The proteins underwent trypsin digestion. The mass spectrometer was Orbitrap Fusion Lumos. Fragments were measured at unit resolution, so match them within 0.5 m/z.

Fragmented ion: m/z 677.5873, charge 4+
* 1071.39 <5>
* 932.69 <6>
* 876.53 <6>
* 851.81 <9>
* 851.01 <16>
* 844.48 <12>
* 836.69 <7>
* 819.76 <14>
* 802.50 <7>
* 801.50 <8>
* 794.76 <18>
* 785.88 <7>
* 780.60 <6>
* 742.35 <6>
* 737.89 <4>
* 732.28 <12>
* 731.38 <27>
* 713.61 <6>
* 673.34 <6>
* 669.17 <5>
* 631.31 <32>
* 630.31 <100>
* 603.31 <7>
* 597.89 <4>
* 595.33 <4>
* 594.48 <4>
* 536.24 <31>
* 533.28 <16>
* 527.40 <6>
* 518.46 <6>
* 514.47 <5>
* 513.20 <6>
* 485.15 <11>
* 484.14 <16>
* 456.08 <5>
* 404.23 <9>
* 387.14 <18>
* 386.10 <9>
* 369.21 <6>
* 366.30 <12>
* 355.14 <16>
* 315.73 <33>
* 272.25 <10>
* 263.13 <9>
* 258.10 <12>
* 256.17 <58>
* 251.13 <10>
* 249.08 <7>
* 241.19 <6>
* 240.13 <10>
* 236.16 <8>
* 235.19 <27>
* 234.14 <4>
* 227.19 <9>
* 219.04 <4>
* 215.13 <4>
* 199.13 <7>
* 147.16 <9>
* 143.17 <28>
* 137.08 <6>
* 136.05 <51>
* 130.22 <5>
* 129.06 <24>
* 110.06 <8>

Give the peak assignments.
147.16 is y1, 404.23 is y3, 533.28 is y4, 630.31 is y5, 315.73 is y5++, 731.38 is y6, 366.30 is y6++, 844.48 is y7, 263.13 is b2, 513.20 is b4, 737.89 is b12++, 794.76 is b13++, 851.01 is b14++, 932.69 is b15++, 129.06 is y1-H2O, 386.10 is y3-H2O, 387.14 is y3-NH3, 1071.39 is b9-NH3, 235.19 is a2, 801.50 is b6 or y13-H2O++, 110.06 is H immonium, 136.05 is Y immonium, 631.31 is y5 iso1, 732.28 is y6 iso1

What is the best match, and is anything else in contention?
YVLHC[Carbamidomethyl]QGTEEEKILYLTPEQEK (0.99)

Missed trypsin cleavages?
1, C-terminal to K12.

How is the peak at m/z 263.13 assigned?
The peak at m/z 263.13 comes from b2, that is, the first 2 residues (YV), charge 1+.